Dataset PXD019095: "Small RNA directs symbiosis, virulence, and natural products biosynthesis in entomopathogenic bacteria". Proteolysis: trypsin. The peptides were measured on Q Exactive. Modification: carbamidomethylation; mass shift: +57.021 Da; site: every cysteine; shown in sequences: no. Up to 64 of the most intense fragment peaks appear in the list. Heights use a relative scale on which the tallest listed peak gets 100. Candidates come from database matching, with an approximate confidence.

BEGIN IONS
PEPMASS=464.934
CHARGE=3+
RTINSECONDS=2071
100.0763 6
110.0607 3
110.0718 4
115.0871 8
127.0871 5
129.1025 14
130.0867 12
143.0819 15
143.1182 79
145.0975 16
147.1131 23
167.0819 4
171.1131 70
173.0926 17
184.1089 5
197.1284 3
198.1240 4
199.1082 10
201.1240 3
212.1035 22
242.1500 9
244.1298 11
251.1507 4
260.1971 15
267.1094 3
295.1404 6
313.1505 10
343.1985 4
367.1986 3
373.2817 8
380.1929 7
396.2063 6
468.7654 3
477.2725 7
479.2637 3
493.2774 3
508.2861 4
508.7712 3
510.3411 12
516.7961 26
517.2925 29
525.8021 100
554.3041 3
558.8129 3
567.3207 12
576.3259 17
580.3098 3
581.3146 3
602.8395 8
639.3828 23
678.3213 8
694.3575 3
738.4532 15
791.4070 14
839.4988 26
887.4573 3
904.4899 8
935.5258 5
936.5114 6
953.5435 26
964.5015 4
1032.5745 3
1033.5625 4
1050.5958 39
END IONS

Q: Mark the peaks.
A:
y1: 147.1131
y2: 260.1971
y3: 373.2817
y4: 510.3411
y5: 639.3828
y6: 738.4532
y7: 839.4988
y8: 953.5435
y8(2+): 477.2725
y9: 1050.5958
y9(2+): 525.8021
y10(2+): 576.3259
b2: 171.1131
b3: 242.1500
b4: 343.1985
y1-H2O: 129.1025
y1-NH3: 130.0867
y8-H2O: 935.5258
y8-NH3: 936.5114
y8-NH3(2+): 468.7654
y9-NH3: 1033.5625
y9-H2O(2+): 516.7961
y9-NH3(2+): 517.2925
y11-H2O(2+): 602.8395
a2: 143.1182
internal AA-CO: 115.0871
internal AA: 143.0819
internal AT-CO: 145.0975
internal AT: 173.0926
internal PN-CO: 184.1089
internal TP: 199.1082
internal TV: 201.1240
internal PN: 212.1035
internal AAT: 244.1298
internal HL: 251.1507
internal EH: 267.1094
internal TPN-H2O: 295.1404
internal TPN: 313.1505
internal EHL: 380.1929
internal VEHL: 479.2637
internal EHLL: 493.2774
internal PNTVEH: 678.3213
immonium H: 110.0718

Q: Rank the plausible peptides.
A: VAATPNTVEHLLK [near certain]

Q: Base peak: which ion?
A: The m/z 525.8021 peak is y9(2+), meaning the last 9 residues (PNTVEHLLK), charge 2+.